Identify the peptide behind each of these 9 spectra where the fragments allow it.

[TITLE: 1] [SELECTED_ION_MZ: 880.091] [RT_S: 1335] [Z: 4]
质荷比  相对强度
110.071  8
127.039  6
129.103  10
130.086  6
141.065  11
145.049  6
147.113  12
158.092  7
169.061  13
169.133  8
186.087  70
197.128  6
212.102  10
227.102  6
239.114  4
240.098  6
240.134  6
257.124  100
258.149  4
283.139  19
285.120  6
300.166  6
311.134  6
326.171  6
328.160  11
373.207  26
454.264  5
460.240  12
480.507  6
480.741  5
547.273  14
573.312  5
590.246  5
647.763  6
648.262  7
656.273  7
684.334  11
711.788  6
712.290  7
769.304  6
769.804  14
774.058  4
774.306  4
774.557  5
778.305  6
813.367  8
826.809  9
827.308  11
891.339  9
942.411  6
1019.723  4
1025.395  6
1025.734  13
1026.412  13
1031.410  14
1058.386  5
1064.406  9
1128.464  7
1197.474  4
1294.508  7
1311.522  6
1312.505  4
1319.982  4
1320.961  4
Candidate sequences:
1) ANAAPVEKHEDNDDDQDDENS(ph)GEEEHSSPEK, 85%
Explained peaks: 147.11 [y1+] | 373.21 [y3+] | 460.24 [y4+] | 547.27 [y5+] | 684.33 [y6+] | 813.37 [y7+] | 942.41 [y8+] | 1128.46 [y10+] | 827.31 [y14++] | 186.09 [b2+] | 257.12 [b3+] | 328.16 [b4+] | 129.10 [y1-H2O+] | 130.09 [y1-NH3+] | 258.15 [y2-H2O+] | 1311.52 [y12-H3PO4+] | 656.27 [y12-H3PO4++] | 778.31 [y14-H3PO4++] | 1319.98 [y23-H3PO4++] | 169.06 [b2-NH3+] | 239.11 [b3-H2O+] | 240.10 [b3-NH3+] | 311.13 [b4-NH3+] | 158.09 [a2+] | 300.17 [a4+] | 169.13 [int. PV-CO] | 197.13 [int. PV] | 227.10 [int. PE] | 240.13 [int. AAP] | 326.17 [int. PVE] | 454.26 [int. PVEK] | 110.07 [imm(H)]

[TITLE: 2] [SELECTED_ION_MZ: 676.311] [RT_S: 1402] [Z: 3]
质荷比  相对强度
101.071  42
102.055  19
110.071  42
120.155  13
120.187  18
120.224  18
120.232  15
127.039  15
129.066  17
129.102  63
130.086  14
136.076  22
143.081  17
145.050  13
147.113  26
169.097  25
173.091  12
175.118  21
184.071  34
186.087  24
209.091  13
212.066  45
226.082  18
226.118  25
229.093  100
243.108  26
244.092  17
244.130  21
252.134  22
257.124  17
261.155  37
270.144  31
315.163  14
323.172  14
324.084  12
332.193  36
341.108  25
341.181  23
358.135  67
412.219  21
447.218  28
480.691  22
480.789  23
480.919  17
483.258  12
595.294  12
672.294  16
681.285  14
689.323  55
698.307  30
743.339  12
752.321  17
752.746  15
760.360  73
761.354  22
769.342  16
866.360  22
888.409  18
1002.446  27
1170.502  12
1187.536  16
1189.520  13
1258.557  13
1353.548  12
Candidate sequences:
1) NNEPATAAAGQNQANQN(deam)ANK, 98%
Explained peaks: 147.11 [y1+] | 261.16 [y2+] | 332.19 [y3+] | 447.22 [y4+] | 689.32 [y6+] | 760.36 [y7+] | 888.41 [y8+] | 1002.45 [y9+] | 1187.54 [y11+] | 1258.56 [y12+] | 229.09 [b2+] | 358.14 [b3+] | 698.31 [b7+] | 769.34 [b8+] | 129.10 [y1-H2O+] | 130.09 [y1-NH3+] | 244.13 [y2-NH3+] | 315.16 [y3-NH3+] | 672.29 [y6-NH3+] | 743.34 [y7-NH3+] | 1170.50 [y11-NH3+] | 212.07 [b2-NH3+] | 341.11 [b3-NH3+] | 681.29 [b7-NH3+] | 752.32 [b8-NH3+] | 129.07 [int. AG] | 143.08 [int. AA] | 169.10 [int. PA] | 173.09 [int. AT] | 186.09 [int. GQ] | 226.08 [int. NE-H2O] | 243.11 [int. QN] | 244.09 [int. NE] | 252.13 [int. PAT-H2O] | 257.12 [int. AGQ] | 270.14 [int. PAT] | 341.18 [int. PATA] | 412.22 [int. PATAA] | 483.26 [int. PATAAA] | 101.07 [imm(Q)] | 102.06 [imm(E)]

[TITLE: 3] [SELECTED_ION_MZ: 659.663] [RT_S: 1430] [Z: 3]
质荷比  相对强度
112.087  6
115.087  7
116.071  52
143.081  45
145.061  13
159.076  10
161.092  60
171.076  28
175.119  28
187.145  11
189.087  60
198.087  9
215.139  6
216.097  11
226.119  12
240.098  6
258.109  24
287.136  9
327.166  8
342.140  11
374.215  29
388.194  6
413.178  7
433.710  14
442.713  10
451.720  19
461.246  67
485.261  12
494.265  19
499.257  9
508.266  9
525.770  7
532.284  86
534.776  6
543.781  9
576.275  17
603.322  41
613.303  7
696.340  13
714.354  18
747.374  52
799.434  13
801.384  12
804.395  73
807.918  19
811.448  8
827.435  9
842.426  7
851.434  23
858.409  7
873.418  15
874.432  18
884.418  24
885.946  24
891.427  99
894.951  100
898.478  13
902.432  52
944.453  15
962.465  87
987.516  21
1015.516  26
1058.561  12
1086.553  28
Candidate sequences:
1) STSSGRPQTIASGSGAASGAAR, 75%
Explained peaks: 175.12 [y1+] | 374.22 [y4+] | 461.25 [y5+] | 532.28 [y6+] | 603.32 [y7+] | 747.37 [y9+] | 804.40 [y10+] | 891.43 [y11+] | 962.47 [y12+] | 807.92 [y18++] | 851.43 [y19++] | 894.95 [y20++] | 189.09 [b2+] | 576.28 [b6+] | 801.38 [b8+] | 902.43 [b9+] | 451.72 [b9++] | 1015.52 [b10+] | 508.27 [b10++] | 1086.55 [b11+] | 543.78 [b11++] | 873.42 [y11-H2O+] | 944.45 [y12-H2O+] | 842.43 [y19-H2O++] | 885.95 [y20-H2O++] | 171.08 [b2-H2O+] | 258.11 [b3-H2O+] | 884.42 [b9-H2O+] | 442.71 [b9-H2O++] | 499.26 [b10-H2O++] | 534.78 [b11-H2O++] | 714.35 [b16-H2O++] | 161.09 [a2+] | 874.43 [a9+] | 987.52 [a10+] | 1058.56 [a11+] | 115.09 [int. AA-CO] | 143.08 [int. AA] | 145.06 [int. SG] | 159.08 [int. AS] | 187.15 [int. TI-CO] | 198.09 [int. ASG-H2O] | 215.14 [int. TI] | 216.10 [int. ASG] | 226.12 [int. PQ] | 287.14 [int. SGAA] | 327.17 [int. PQT] | 388.19 [int. SSGR] | 112.09 [imm(R-NH3)]

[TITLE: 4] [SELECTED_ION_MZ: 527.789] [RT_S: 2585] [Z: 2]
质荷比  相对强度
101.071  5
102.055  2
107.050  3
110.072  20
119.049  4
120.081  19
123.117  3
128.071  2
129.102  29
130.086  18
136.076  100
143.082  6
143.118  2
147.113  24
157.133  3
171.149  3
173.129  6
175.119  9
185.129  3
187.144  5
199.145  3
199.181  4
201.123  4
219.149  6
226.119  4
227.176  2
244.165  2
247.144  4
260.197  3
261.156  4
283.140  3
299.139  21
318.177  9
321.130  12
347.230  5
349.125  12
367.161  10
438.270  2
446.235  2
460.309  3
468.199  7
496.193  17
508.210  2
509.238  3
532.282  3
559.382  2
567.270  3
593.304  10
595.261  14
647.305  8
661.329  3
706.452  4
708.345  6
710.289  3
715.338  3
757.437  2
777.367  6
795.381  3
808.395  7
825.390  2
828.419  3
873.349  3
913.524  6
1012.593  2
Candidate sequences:
1) N(-nh3)GGHFVISIK, 70%
Explained peaks: 147.11 [y1+] | 260.20 [y2+] | 347.23 [y3+] | 460.31 [y4+] | 559.38 [y5+] | 706.45 [y6+] | 349.13 [b4+] | 496.19 [b5+] | 595.26 [b6+] | 708.35 [b7+] | 795.38 [b8+] | 129.10 [y1-H2O+] | 130.09 [y1-NH3+] | 777.37 [b8-H2O+] | 321.13 [a4+] | 468.20 [a5+] | 567.27 [a6+] | 110.07 [imm(H)] | 120.08 [imm(F)]

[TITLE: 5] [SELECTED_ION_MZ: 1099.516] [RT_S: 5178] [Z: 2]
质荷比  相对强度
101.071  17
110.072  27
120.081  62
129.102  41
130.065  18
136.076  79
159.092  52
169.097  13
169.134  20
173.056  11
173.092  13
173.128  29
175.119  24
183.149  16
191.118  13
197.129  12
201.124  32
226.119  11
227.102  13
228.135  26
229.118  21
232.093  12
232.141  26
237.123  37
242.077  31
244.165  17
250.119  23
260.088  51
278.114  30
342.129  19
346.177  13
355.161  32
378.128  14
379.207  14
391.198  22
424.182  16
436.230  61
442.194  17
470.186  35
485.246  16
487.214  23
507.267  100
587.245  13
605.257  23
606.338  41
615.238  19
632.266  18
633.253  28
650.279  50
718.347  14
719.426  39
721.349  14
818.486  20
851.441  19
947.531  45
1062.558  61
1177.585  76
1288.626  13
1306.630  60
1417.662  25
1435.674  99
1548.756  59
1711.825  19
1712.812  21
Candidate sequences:
1) DGSLNYIEEN(deam)DEVLVAGFGR, 99%
Explained peaks: 175.12 [y1+] | 232.14 [y2+] | 379.21 [y3+] | 436.23 [y4+] | 507.27 [y5+] | 606.34 [y6+] | 719.43 [y7+] | 818.49 [y8+] | 947.53 [y9+] | 1062.56 [y10+] | 1177.59 [y11+] | 1306.63 [y12+] | 1435.67 [y13+] | 718.35 [y13++] | 1548.76 [y14+] | 1711.83 [y15+] | 173.06 [b2+] | 260.09 [b3+] | 487.21 [b5+] | 650.28 [b6+] | 1288.63 [y12-H2O+] | 1417.66 [y13-H2O+] | 242.08 [b3-H2O+] | 355.16 [b4-H2O+] | 470.19 [b5-NH3+] | 632.27 [b6-H2O+] | 633.25 [b6-NH3+] | 232.09 [a3+] | 173.13 [int. SL-CO] | 201.12 [int. SL] | 228.14 [int. LN] | 229.12 [int. EV] | 250.12 [int. NY-CO] | 278.11 [int. NY] | 391.20 [int. LNY] | 120.08 [imm(F)] | 136.08 [imm(Y)]

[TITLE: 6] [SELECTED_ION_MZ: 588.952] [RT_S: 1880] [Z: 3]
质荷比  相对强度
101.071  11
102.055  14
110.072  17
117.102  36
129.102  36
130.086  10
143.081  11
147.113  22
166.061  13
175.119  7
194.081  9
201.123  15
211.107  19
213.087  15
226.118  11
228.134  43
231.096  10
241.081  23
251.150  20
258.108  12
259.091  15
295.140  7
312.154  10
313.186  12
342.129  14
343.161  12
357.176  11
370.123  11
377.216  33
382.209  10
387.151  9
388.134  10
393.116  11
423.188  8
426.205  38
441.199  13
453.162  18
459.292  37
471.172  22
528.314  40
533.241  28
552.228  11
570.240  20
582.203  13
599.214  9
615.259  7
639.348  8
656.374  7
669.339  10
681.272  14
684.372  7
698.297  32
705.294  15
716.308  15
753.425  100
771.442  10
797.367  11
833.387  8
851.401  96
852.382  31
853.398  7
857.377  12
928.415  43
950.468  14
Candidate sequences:
1) VQEEETVVPQS(ph)PSKK, 98%
Explained peaks: 147.11 [y1+] | 459.29 [y4+] | 851.40 [y7+] | 426.21 [y7++] | 950.47 [y8+] | 833.39 [y14++] | 228.13 [b2+] | 357.18 [b3+] | 615.26 [b5+] | 716.31 [b6+] | 129.10 [y1-H2O+] | 130.09 [y1-NH3+] | 528.31 [y5-H3PO4+] | 656.37 [y6-H3PO4+] | 753.43 [y7-H3PO4+] | 377.22 [y7-H3PO4++] | 211.11 [b2-NH3+] | 698.30 [b6-H2O+] | 797.37 [b7-H2O+] | 201.12 [int. TV] | 213.09 [int. ET-H2O] | 226.12 [int. PQ] | 231.10 [int. ET] | 241.08 [int. EE-H2O] | 258.11 [int. QE] | 259.09 [int. EE] | 313.19 [int. PSK] | 370.12 [int. EEE-H2O] | 387.15 [int. QEE] | 388.13 [int. EEE] | 393.12 [int. PQS(ph)] | 705.29 [int. PQS(ph)PSK] | 101.07 [imm(Q)] | 102.06 [imm(E)]

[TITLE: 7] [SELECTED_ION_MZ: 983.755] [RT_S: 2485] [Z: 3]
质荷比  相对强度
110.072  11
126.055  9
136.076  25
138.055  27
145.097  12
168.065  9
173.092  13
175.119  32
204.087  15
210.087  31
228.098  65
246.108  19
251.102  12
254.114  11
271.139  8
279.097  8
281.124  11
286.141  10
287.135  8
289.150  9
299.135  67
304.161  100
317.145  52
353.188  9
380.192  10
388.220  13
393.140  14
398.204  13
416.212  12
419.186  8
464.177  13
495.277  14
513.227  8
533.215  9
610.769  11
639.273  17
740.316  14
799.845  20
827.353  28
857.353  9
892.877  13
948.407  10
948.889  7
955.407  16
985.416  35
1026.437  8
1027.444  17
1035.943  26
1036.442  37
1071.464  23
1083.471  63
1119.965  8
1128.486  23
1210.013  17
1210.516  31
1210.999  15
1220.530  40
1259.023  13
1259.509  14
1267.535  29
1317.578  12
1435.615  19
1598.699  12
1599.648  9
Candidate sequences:
1) GSTAVDYNATGQADYSQHGAQSTGYDER, 99%
Explained peaks: 175.12 [y1+] | 304.16 [y2+] | 419.19 [y3+] | 639.27 [y5+] | 740.32 [y6+] | 827.35 [y7+] | 955.41 [y8+] | 1083.47 [y10+] | 1220.53 [y11+] | 610.77 [y11++] | 1435.62 [y13+] | 799.85 [y14++] | 857.35 [y15++] | 892.88 [y16++] | 985.42 [y18++] | 1035.94 [y19++] | 1071.46 [y20++] | 1128.49 [y21++] | 1210.01 [y22++] | 1267.54 [y23++] | 246.11 [b3+] | 317.15 [b4+] | 416.21 [b5+] | 287.14 [y2-NH3+] | 1119.97 [y21-NH3++] | 1259.02 [y23-NH3++] | 228.10 [b3-H2O+] | 299.14 [b4-H2O+] | 398.20 [b5-H2O+] | 513.23 [b6-H2O+] | 289.15 [a4+] | 388.22 [a5+] | 145.10 [int. TA-CO] | 173.09 [int. TA] | 251.10 [int. YS] | 279.10 [int. DY] | 286.14 [int. AVD] | 393.14 [int. DYN] | 464.18 [int. DYNA] | 110.07 [imm(H)] | 136.08 [imm(Y)] | 1036.44 [y19++ 13C] | 1210.52 [y22++ 13C]

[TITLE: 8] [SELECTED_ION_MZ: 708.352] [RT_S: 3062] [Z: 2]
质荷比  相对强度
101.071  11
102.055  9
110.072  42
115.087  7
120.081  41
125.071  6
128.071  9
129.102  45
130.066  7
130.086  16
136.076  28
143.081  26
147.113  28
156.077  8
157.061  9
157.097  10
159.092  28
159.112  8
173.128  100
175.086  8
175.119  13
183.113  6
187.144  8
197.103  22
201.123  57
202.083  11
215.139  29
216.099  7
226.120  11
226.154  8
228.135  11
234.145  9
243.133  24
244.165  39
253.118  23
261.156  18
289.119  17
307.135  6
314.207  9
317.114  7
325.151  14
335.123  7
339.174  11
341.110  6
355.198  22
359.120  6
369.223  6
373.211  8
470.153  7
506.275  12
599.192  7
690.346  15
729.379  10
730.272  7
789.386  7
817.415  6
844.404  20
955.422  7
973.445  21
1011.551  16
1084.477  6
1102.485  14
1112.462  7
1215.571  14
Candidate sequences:
1) SILEEN(deam)NEIEPK, 95%
2) SILEENN(deam)EIEPK, 5%
The doubt is over which residue is modified.
Explained peaks for the leading candidate: 147.11 [y1+] | 244.17 [y2+] | 373.21 [y3+] | 729.38 [y6+] | 844.40 [y7+] | 973.45 [y8+] | 1102.49 [y9+] | 1215.57 [y10+] | 201.12 [b2+] | 314.21 [b3+] | 129.10 [y1-H2O+] | 130.09 [y1-NH3+] | 226.15 [y2-H2O+] | 355.20 [y3-H2O+] | 1084.48 [y9-H2O+] | 183.11 [b2-H2O+] | 173.13 [a2+] | 341.11 [int. EN(deam)N-H2O] | 359.12 [int. EN(deam)N] | 102.06 [imm(E)]

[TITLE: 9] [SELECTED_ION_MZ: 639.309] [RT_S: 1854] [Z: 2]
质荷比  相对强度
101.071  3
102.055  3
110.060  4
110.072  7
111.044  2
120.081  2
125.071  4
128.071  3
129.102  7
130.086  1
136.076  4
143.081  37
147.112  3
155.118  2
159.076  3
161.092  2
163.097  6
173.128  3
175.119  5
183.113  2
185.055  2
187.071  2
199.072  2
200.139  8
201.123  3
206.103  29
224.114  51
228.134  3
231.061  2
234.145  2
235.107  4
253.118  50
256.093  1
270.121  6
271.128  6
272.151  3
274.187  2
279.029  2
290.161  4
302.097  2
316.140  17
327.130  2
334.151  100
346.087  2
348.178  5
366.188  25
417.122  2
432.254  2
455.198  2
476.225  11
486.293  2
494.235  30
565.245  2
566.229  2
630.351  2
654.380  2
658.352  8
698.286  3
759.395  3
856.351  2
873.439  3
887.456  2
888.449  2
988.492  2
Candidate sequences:
1) ESATQENIEVR selected as M+2, 40%
2) ESATQ(deam)ENIEVR selected as M+1, 5%
The 1 Da shift has two readings: isotope or deamidation.
Explained peaks for the leading candidate: 175.12 [y1+] | 274.19 [y2+] | 630.35 [y5+] | 759.40 [y6+] | 887.46 [y7+] | 988.49 [y8+] | 199.07 [b2-H2O+] | 102.06 [a1+] | 101.07 [imm(Q)]

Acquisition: Source species: Drosophila melanogaster. Proteins were proteolysed with trypsin. Peptides were fragmented with HCD and the spectra were recorded on Q Exactive.